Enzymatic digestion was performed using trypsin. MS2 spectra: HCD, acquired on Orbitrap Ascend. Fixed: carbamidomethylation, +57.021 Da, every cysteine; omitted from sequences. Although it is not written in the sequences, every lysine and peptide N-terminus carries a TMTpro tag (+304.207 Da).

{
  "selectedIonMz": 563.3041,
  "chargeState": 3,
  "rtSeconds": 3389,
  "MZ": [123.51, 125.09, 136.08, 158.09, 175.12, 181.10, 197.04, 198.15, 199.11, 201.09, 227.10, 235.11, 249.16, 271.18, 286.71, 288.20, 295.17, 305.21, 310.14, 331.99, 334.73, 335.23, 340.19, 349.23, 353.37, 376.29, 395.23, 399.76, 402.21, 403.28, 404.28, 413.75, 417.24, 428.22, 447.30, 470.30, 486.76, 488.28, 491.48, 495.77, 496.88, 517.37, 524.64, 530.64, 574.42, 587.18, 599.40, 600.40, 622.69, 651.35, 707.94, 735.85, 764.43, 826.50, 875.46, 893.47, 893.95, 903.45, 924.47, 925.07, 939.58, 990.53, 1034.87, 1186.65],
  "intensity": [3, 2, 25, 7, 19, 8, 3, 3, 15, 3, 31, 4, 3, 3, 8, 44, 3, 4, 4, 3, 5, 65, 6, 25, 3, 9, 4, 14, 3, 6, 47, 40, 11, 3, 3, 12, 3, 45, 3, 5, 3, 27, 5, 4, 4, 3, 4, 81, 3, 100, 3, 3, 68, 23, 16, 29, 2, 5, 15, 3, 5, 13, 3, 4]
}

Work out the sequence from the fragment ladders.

The precursor, m/z 563.3041 with charge state 3+, has neutral mass 1686.890 Da.

The y series is read from the C-terminus and starts from water plus a proton (19.018):
y1 175.12: +156.10 = R
y2 288.20: +113.08 = L/I
y3 417.24: +129.04 = E
y4 488.28: +71.04 = A
y5 651.35: +163.07 = Y
y6 764.43: +113.08 = L/I
y7 893.47: +129.04 = E
y8 990.53: +97.06 = P
Gap between the last y ion and the whole peptide (MH+): 697.37 = a gap, left open

From a start of one proton (1.007), the b ions read from the N-terminal end:
b1 404.28: +403.27 = V with the terminal +304.21
b2 517.37: +113.09 = L/I
b? 924.47: +407.10 = a gap, left open

Given the precursor mass, the b ion at 517.37 and the y ion at 990.53 break bonds that are 181.01 apart: T(+79.97)

Matched peptide: VLT[+79.9663]PELYAELR. Calculated mass: 1686.892 Da. The masses do not tell L from I, so that choice is not read from the ladders.

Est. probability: 99%
Fragment assignments:
y1 175.12
y2 288.20
y3 417.24
y4 488.28
y5 651.35
y6 764.43
y7 893.47
y8 990.53
y8++ 495.77
b1 404.28
b2 517.37
b5 924.47
y1-NH3 158.09
y2-NH3 271.18
y7-H2O 875.46
y8-H2O++ 486.76
y10-H3PO4 1186.65
b3-H3PO4 600.40
b5-H3PO4 826.50
b6-H3PO4 939.58
a1 376.29
precursor-H3PO4+++ 530.64
int PE-CO 199.11
int AE 201.09
int PE 227.10
int YA 235.11
int PEL 340.19
Y immonium 136.08
whole tag 305.21